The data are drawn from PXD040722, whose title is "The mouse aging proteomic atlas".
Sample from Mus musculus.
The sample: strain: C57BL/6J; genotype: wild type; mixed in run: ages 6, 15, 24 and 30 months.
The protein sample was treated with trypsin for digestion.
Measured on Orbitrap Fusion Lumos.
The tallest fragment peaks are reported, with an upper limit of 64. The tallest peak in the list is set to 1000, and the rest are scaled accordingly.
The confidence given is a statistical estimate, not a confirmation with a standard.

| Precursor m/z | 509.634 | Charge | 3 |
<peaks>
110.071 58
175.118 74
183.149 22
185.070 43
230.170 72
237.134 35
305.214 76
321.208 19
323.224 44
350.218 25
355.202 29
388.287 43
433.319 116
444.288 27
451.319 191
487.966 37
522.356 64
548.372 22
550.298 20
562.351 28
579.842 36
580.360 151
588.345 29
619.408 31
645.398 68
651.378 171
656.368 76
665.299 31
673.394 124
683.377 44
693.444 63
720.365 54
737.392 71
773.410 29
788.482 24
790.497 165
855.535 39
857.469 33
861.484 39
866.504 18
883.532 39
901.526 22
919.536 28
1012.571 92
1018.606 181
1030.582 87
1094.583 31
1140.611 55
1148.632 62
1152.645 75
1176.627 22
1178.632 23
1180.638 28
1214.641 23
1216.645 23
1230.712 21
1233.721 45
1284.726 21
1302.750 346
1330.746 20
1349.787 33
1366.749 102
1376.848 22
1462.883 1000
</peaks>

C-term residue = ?
Lysine (K).

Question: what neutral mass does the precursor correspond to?
M = (m/z − 1.00728) × 3 = 1525.880 Da.

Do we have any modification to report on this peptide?
Yes, list a TMTpro tag on the N-terminus, oxidation on M2 and a TMTpro tag on K7.

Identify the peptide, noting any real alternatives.
(tmtpro)-RM(ox)EPLEK(tmtpro)
Confidence in the match: high
Other contenders: none

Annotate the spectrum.
* 305.214 = whole tag
* 433.319 = a1
* 451.319 = y1
* 562.351 = y2-H2O
* 580.360 = y2
* 673.394 = b3-CH4SO
* 693.444 = y3
* 720.365 = b3-NH3
* 737.392 = b3
* 790.497 = y4
* 883.532 = b5-CH4SO
* 901.526 = y5-H2O
* 919.536 = y5
* 1012.571 = b6-CH4SO

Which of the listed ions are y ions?
y1, y2, y3, y4 and y5.

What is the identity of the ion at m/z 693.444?
The ion observed at m/z 693.444 is y3. It represents the last 3 residues (LEK), charge 1+.

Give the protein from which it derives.
Dysferlin (Dysf, Q9ESD7), residues 1107 to 1113.

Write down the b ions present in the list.
b3.